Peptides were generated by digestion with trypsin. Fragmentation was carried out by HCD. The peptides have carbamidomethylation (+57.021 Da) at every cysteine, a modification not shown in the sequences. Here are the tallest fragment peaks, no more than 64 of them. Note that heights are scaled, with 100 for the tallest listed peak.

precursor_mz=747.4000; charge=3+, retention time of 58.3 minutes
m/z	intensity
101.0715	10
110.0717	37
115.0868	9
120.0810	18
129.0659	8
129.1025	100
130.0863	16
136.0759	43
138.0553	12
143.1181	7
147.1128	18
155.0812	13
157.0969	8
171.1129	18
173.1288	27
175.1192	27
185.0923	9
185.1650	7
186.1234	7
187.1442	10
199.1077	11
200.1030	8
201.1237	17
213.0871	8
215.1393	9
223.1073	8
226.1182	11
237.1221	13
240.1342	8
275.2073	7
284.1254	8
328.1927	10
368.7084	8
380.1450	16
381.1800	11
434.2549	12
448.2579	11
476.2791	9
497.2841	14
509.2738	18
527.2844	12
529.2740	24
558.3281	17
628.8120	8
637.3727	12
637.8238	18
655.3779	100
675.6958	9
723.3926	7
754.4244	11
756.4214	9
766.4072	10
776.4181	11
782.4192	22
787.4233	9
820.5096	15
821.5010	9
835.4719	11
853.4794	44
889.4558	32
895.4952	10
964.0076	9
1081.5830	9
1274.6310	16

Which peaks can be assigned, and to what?
ion	m/z
y1	147.11
y2	275.21
y5	558.33
y6	655.38
y6++	328.19
y7	756.42
y8	853.48
y10	1081.58
b4	529.27
b7	782.42
b8	895.50
b8++	448.26
b11	1274.63
b11++	637.82
y1-H2O	129.10
y1-NH3	130.09
y6-H2O	637.37
y8-H2O	835.47
b2-H2O	240.13
b11-H2O++	628.81
a7	754.42
internal PGE	284.13
internal TYD	380.15
internal PPGE	381.18
internal KRDP	497.28
internal PPGEK	509.27
immonium Y	136.08

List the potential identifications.
EKRDPGVITYDLPTPPGEKK (prob. 99%)

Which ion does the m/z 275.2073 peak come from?
m/z 275.2073 represents y2, namely the last 2 residues (KK), charge 1+.

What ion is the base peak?
The annotation at m/z 655.3779 is y6, which stands for the last 6 residues (PPGEKK), charge 1+.

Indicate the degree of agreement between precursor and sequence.
Referenced to the computed m/z of 747.4022, the error is -3.0 ppm.

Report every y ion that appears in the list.
y1, y2, y5, y6, y7, y8 and y10.